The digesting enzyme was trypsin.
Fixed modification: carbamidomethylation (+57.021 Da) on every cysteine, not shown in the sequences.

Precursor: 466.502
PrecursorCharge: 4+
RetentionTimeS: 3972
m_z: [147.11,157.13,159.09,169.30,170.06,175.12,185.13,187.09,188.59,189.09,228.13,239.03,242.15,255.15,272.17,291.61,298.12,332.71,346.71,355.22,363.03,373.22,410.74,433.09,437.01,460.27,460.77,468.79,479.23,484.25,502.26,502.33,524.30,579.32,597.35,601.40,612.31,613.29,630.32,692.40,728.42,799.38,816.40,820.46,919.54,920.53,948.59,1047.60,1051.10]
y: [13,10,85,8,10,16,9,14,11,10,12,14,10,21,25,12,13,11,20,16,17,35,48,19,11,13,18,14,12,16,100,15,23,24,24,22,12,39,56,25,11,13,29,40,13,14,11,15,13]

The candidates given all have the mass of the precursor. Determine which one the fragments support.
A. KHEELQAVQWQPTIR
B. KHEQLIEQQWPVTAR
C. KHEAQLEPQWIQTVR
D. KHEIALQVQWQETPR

KHEIALQVQWQETPR, labeled D.

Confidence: confident, 99%
Ion assignments: 157.13 int IA-CO; 159.09 immonium W; 175.12 y1; 185.13 int IA; 228.13 int QV; 242.15 int LQ; 255.15 y2-NH3; 272.17 y2; 346.71 b6++; 373.22 y3; 410.74 b7++; 460.27 b8++; 484.25 y4-H2O; 502.26 y4; 524.30 b9++; 579.32 b5; 612.31 y5-H2O; 613.29 y5-NH3; 630.32 y5; 692.40 b6; 799.38 y6-NH3; 816.40 y6; 820.46 b7; 919.54 b8; 1047.60 b9